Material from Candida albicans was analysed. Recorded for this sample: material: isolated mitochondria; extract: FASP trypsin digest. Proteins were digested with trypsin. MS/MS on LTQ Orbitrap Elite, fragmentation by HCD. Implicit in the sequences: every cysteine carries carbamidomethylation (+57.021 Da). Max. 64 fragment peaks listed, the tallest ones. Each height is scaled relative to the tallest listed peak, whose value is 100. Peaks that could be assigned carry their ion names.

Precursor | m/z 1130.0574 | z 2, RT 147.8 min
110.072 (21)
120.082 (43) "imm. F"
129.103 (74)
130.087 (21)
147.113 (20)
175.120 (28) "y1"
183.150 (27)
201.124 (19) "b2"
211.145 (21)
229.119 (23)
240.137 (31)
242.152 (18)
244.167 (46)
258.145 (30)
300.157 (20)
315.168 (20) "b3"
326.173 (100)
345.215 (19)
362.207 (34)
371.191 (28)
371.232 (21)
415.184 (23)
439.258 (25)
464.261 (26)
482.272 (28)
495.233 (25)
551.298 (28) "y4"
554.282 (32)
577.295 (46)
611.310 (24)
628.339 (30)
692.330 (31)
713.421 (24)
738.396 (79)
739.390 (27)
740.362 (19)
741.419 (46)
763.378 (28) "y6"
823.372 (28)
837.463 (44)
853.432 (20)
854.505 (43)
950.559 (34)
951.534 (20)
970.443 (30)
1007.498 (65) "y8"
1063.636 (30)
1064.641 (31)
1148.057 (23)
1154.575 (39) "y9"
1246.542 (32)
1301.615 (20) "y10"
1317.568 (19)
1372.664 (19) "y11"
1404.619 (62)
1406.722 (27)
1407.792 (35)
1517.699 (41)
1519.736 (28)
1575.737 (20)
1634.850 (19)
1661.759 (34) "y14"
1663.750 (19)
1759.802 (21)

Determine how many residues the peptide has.
20 amino acid residues.

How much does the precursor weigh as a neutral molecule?
With 1.00728 as the proton mass, (m/z − 1.00728) × 2 = 2258.100 Da.

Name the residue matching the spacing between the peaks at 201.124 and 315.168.
The residue matching the gap of 114.044 is asparagine (N), residue mass 114.043.

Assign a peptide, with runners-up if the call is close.
LSNVALSSDAFFPFPDNVYR
Chance of being right: 90%
Looks chimeric with: KELQEILSAFEFMDNTSQK, 2+, precursor 1129.55. Ions: y1 (147.113), b2 (258.145), y3 (362.207), b3 (371.232), y5 (577.295), b6 (741.419), b7 (854.505), y10 (1246.542), y12 (1404.619), y13 (1517.699)